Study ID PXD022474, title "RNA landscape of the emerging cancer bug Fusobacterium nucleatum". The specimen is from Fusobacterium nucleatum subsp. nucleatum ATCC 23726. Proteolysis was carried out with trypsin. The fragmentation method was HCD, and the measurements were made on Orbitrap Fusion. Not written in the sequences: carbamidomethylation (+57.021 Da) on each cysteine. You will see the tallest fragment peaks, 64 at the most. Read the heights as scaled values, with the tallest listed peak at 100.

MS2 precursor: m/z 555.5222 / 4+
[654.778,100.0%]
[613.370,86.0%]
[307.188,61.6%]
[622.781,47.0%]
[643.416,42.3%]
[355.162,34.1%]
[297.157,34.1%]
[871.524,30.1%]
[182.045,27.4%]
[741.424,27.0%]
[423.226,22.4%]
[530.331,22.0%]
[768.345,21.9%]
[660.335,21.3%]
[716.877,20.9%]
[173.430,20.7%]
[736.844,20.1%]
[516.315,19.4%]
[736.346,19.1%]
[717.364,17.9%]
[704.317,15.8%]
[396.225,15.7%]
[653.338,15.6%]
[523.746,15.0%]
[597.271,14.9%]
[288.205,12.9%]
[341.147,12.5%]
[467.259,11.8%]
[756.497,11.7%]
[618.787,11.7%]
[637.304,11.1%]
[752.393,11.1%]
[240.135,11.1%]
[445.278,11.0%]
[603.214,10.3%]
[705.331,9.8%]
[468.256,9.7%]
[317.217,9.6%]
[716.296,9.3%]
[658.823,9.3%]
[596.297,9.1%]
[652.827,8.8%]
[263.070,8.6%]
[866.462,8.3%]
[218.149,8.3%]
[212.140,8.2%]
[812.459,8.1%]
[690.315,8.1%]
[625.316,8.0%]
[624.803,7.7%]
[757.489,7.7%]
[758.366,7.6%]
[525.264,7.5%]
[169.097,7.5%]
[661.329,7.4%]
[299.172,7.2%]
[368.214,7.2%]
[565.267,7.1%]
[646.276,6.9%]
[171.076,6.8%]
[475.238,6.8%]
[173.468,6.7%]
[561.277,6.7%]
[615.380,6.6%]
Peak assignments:
- 218.149: y2
- 240.135: int. APA
- 263.070: b2
- 297.157: int. PAQ
- 299.172: int. NLA
- 307.188: y6++
- 317.217: y3
- 341.147: int. PEN
- 396.225: int. PAQV
- 445.278: y4
- 467.259: int. PAQVA
- 516.315: y5
- 523.746: y11-H2O++
- 525.264: int. PENLA
- 603.214: b5
- 613.370: y6
- 660.335: y14++
- 716.296: b6
- 716.877: y15++
- 741.424: y8
- 752.393: y16++
- 812.459: y9
First choice: DM[+15.9949]PENLALAALDVAGAPAQVAK with a calcium ion in place of two protons (+37.947 Da) (unlocalised)
Est. probability: 0.90
Precursor neutral mass: 2218.060 Da